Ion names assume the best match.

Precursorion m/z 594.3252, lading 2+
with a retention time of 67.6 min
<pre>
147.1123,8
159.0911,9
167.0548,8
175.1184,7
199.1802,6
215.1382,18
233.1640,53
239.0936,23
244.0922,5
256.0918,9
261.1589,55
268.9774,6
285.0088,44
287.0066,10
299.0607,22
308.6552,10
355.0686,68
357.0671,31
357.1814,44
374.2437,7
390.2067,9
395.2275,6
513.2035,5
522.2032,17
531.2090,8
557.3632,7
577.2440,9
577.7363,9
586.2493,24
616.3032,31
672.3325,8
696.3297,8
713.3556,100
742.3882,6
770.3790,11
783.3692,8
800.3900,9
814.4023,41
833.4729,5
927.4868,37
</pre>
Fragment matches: {"175.12": "y(1) +R", "390.21": "y(4) +GSA", "616.30": "y(6) +PE", "308.66": "y(6)(2+)", "713.36": "y(7) +P", "357.18": "y(7)(2+)", "814.40": "y(8) +T", "927.49": "y(9) +I", "261.16": "b(2) +LF", "374.24": "b(3) +I", "696.33": "y(7)-17", "233.16": "a(2)", "215.14": "internal IT"}
Possible sequences:
- LFITPPEGSAR (0.99)
Precursor error: +1.0 ppm | Matched intensity: 52% | Backbone bonds with an ion: 6 of 10 | From protein: Microtubule-associated protein 7 (Map7, A0ABK0L9L9) | Protein positions: 296-306 | Neutral mass: 1186.636 Da

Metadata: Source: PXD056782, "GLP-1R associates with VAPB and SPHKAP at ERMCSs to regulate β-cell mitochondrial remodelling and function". Origin (species): Rattus norvegicus. Recorded for this sample: material: beta cell line (insulinoma cells); extract: anti-FLAG co-immunoprecipitate, on-bead tryptic digest. Proteolysis: trypsin. The fragmentation method was HCD, and the measurements were made on Q Exactive.